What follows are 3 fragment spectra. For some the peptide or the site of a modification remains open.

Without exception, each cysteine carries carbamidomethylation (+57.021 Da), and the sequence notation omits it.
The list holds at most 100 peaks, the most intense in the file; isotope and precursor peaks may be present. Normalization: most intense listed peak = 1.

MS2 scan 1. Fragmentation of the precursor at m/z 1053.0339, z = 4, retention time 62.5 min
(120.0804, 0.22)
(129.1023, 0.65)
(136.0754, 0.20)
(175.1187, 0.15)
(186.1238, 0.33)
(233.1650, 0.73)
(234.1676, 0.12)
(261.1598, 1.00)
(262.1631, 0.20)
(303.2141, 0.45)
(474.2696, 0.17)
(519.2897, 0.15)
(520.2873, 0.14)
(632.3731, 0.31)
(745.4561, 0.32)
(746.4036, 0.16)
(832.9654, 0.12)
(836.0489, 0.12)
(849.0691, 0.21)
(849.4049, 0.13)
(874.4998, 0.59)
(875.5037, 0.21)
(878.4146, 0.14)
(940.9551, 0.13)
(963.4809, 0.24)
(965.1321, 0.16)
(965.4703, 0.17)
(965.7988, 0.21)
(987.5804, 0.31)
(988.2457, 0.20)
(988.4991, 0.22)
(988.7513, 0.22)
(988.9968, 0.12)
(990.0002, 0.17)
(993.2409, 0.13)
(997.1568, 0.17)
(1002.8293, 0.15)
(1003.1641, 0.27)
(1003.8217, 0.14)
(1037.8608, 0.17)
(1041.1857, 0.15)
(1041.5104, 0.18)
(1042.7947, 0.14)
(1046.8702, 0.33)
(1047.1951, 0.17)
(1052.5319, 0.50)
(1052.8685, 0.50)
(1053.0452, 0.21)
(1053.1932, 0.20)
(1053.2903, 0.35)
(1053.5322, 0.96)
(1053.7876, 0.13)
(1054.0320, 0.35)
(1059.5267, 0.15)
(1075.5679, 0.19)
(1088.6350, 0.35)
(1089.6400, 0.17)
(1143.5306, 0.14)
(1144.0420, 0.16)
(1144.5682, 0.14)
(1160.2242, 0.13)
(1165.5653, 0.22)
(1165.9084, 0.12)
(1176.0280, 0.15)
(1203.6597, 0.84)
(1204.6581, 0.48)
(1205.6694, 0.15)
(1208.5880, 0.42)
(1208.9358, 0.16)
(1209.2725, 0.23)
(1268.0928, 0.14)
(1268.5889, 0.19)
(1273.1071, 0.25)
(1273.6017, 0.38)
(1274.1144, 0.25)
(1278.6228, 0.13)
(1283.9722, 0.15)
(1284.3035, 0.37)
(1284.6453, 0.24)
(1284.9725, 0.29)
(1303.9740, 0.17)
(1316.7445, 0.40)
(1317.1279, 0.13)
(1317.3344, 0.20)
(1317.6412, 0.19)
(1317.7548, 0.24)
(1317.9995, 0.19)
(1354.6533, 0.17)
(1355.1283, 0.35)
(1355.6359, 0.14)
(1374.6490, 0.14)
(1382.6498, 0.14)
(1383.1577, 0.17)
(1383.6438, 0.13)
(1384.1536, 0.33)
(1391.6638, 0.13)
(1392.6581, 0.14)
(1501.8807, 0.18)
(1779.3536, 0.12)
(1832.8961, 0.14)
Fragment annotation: 832.9654 = y14^2, 1165.5653 = y28^3, 1283.9722 = y32^3, 261.1598 = b2 +LF, 474.2696 = b5 +VGG, 1208.5880 = b20^2, 1273.1071 = b21^2 +E, 849.0691 = b21^3, 1354.6533 = b22^2 +Y, 965.1321 = b24^3 +GK, 1002.8293 = b25^3 +I, 1041.1857 = b26^3 +D, 1374.6490 = b23-NH3^2, 233.1650 = a2, 120.0804 = F immonium, 136.0754 = Y immonium, 234.1676 = a2+i, 262.1631 = b2+i, 849.4049 = b21^3+i, 965.4703 = b24^3+i, 965.7988 = b24^3+2i, 1003.1641 = b25^3+i, 1165.9084 = y28^3+i, 1273.6017 = b21^2+i, 1274.1144 = b21^2+2i, 1284.3035 = y32^3+i, 1284.6453 = y32^3+2i, 1284.9725 = y32^3+3i
Proposed peptide: LFVGGIKEDTEEHHLRDYFEEYGKIDTIEIITDRQ
Estimated probability: 0.90
Formula: C188H286N48O62
Matched intensity: 29%
Bonds covered: 10 of 34

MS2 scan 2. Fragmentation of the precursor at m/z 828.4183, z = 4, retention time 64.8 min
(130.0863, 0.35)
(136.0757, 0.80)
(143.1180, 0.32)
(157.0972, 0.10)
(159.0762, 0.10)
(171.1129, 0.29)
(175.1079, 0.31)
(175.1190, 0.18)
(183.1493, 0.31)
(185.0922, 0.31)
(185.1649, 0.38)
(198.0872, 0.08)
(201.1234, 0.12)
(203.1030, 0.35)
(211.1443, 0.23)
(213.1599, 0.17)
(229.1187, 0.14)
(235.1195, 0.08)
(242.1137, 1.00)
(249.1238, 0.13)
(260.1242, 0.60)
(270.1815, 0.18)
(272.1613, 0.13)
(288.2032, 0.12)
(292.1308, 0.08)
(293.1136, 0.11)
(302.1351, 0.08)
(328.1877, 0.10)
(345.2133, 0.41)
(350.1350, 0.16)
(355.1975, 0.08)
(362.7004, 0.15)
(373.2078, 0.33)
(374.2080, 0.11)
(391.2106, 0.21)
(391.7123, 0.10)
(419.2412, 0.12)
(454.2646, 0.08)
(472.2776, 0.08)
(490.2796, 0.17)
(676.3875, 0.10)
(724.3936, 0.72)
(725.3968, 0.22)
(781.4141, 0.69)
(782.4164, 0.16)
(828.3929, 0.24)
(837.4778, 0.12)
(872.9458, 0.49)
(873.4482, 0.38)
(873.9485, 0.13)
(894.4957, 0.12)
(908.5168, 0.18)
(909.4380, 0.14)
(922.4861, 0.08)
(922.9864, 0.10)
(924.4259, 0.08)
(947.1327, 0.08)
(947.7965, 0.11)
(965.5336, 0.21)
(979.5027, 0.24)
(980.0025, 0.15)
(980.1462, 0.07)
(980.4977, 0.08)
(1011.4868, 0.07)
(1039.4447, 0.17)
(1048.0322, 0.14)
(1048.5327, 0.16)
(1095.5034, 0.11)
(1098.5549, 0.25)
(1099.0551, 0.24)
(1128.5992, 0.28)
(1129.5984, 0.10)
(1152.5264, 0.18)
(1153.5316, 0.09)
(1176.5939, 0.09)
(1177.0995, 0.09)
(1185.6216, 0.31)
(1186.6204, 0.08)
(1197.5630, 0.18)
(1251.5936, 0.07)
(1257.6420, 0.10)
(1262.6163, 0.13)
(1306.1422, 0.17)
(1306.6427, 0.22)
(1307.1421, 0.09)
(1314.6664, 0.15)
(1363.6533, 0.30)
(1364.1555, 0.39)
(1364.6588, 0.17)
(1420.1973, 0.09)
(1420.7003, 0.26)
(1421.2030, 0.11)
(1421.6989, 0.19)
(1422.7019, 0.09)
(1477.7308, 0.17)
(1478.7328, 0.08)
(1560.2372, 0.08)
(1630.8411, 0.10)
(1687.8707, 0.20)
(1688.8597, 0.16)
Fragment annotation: 288.2032 = y2 +RL, 419.2412 = y3 +M, 837.4778 = y7, 979.5027 = y17^2, 1048.0322 = y18^2 +H, 1098.5549 = y19^2 +T, 1176.5939 = y21^2 +GV, 1262.6163 = y23^2 +GD, 1306.1422 = y24^2 +S, 1363.6533 = y25^2 +D, 909.4380 = y25^3, 1420.1973 = y26^2 +L, 947.1327 = y26^3, 980.1462 = y27^3 +V, 203.1030 = b2 +TT, 260.1242 = b3 +G, 373.2078 = b4 +I, 472.2776 = b5 +V, 185.0922 = b2-H2O, 242.1137 = b3-H2O, 355.1975 = b4-H2O, 454.2646 = b5-H2O, 175.1079 = a2, 345.2133 = a4, 270.1815 = int(GIV), 350.1350 = int(YEG), 136.0757 = Y immonium, 374.2080 = b4+i, 980.0025 = y17^2+i, 980.4977 = y17^2+2i, 1048.5327 = y18^2+i, 1099.0551 = y19^2+i, 1177.0995 = y21^2+i, 1306.6427 = y24^2+i, 1307.1421 = y24^2+2i, 1364.1555 = y25^2+i, 1364.6588 = y25^2+2i, 1420.7003 = y26^2+i, 1421.2030 = y26^2+2i, 1421.6989 = y26^2+3i
Proposed peptide: TTGIVLDSGDGVTHN[Deamidated]VPIYEGYALPHAIMRL
Estimated probability: 0.90
Formula: C148H232N38O46S
Matched intensity: 45%
Bonds covered: 14 of 30

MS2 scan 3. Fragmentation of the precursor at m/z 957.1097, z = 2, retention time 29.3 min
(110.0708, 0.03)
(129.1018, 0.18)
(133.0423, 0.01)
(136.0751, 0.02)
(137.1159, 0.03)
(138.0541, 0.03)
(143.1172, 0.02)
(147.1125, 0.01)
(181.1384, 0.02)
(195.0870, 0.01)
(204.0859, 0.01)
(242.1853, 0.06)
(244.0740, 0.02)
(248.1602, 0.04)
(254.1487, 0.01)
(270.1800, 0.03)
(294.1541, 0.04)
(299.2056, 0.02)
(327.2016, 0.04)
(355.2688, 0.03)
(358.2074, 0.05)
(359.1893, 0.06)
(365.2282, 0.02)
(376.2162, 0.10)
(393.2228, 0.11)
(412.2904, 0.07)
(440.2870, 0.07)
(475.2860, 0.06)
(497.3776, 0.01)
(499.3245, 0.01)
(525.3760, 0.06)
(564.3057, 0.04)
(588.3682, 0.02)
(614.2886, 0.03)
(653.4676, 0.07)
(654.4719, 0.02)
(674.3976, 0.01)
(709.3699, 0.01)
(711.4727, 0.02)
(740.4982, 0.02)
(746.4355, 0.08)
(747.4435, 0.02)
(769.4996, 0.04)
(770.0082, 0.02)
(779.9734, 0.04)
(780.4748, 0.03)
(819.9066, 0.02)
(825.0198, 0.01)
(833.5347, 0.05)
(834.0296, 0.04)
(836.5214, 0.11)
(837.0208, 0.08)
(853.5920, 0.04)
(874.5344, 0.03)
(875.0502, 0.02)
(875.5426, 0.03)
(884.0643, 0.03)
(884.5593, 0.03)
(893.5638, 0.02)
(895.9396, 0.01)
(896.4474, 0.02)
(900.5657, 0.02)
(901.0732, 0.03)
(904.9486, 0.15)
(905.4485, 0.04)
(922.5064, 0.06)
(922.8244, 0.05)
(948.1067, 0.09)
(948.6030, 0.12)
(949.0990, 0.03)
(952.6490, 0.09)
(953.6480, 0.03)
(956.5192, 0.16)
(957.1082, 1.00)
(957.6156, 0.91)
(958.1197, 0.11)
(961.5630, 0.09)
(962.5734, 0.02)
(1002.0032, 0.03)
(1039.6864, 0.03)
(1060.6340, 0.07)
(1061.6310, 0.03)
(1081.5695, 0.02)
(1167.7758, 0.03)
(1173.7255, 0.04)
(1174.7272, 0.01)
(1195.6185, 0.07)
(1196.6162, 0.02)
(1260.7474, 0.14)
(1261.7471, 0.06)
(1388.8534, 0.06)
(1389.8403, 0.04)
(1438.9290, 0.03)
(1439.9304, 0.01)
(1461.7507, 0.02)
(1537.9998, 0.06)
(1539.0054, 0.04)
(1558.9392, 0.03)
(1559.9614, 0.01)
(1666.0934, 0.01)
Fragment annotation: 147.1125 = y1 +K, 248.1602 = y2 +T, 376.2162 = y3 +Q, 475.2860 = y4 +V, 588.3682 = y5 +L, 746.4355 = y7 +GT, 874.5344 = y8 +K, 961.5630 = y9 +S, 1060.6340 = y10 +V, 1173.7255 = y11 +L, 1260.7474 = y12 +S, 1388.8534 = y13 +K, 1558.9392 = y15 +GL, 779.9734 = y15^2, 836.5214 = y16^2 +L, 900.5657 = y17^2 +K, 242.1853 = b2 +IK, 355.2688 = b3 +L, 412.2904 = b4 +G, 525.3760 = b5 +L, 653.4676 = b6 +K, 740.4982 = b7 +S, 853.5920 = b8 +L, 952.6490 = b9 +V, 1039.6864 = b10 +S, 1167.7758 = b11 +K, 1438.9290 = b14 +GTL, 1537.9998 = b15 +V, 769.4996 = b15^2, 833.5347 = b16^2 +Q, 884.0643 = b17^2 +T, 129.1018 = y1-H2O, 358.2074 = y3-H2O, 359.1893 = y3-NH3, 825.0198 = b16-NH3^2, 875.0502 = b17-H2O^2, 497.3776 = a5, 948.1067 = precursor-H2O^2, 948.6030 = precursor-NH3^2, 957.1082 = precursor^2, 299.2056 = int(KLG), 654.4719 = b6+i, 747.4435 = y7+i, 770.0082 = b15^2+i, 780.4748 = y15^2+i, 834.0296 = b16^2+i, 837.0208 = y16^2+i, 875.5426 = y8+i, 884.5593 = b17^2+i, 901.0732 = y17^2+i, 949.0990 = precursor-NH3^2+i, 953.6480 = b9+i, 957.6156 = precursor^2+i, 958.1197 = precursor^2+2i, 962.5734 = y9+i, 1061.6310 = y10+i, 1174.7272 = y11+i, 1261.7471 = y12+i, 1439.9304 = b14+i, 1539.0054 = b15+i
Proposed peptide: IKLGLKSLVSKGTLVQTK
Estimated probability: 0.50
Close rivals: IKLGIKSLVSKGTLVQTK [0.50]

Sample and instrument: Sample: Homo sapiens. The fragments were produced by HCD.